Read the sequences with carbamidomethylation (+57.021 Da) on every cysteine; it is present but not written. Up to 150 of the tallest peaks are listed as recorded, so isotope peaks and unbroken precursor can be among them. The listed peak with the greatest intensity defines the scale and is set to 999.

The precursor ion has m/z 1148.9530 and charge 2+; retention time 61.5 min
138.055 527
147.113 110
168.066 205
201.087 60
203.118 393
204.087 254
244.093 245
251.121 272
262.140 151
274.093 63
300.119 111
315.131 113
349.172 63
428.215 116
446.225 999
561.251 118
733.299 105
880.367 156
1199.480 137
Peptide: FMGGEAGDAFDGFDFGDDPSDK
Probability correct: 90%
Competing matches: nothing close
Modifications: none; Monoisotopic mass: 2295.8903 Da; Intensity explained: 66%; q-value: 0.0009; Source protein: Fibrinogen gamma chain (FGG, F6W2Y1); Residues: 314-335; Termini: one end was not made by the enzyme
Fragment annotation: 147.113 = y1, 262.140 = y2, 349.172 = y3, 446.225 = y4, 561.251 = y5, 733.299 = y7, 880.367 = y8, 1199.480 = y11, 428.215 = y4-H2O, 251.121 = a2, 201.087 = internal-EA, 244.093 = internal-GGE, 300.119 = internal-DPS, 315.131 = internal-GGEA

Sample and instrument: Sampled organism(s): Equus caballus. The study profiles the equine synovial fluid proteome to find protein markers that separate septic from non-septic joint disease, and osteoarthritis from osteochondrosis. Synovial fluid from clinically diagnosed horses and from healthy abattoir joints was compared by label-free quantitative proteomics. The runs here cover the healthy, osteoarthritis and osteochondrosis groups. Conditions of this sample: material: synovial fluid; health: osteoarthritis; extract: ProteoMiner low-abundance protein enrichment, on-bead tryptic digest. Peptides were generated by digestion with trypsin. The measurements were made on Q Exactive.